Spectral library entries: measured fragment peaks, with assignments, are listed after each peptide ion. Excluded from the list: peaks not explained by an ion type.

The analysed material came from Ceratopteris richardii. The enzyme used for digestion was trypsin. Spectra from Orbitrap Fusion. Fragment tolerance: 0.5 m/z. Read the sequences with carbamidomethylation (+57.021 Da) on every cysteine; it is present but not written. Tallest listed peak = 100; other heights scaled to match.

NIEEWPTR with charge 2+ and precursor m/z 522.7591
200.05 18 a2
211.00 2 b2-NH3
228.10 19 b2
356.96 8 b3
358.03 2 b3 iso1
373.08 21 y3
374.10 3 y3 iso1
465.81 6 y7²⁺
486.05 12 b4
487.06 4 b4 iso1
559.14 17 y4
560.12 5 y4 iso1
672.07 11 b5
673.02 4 b5 iso1
688.15 20 y5
689.15 7 y5 iso1
799.18 3 y6-H2O
800.07 1 y6-H2O iso1
817.14 100 y6
818.12 44 y6 iso1
Certainty: 0.99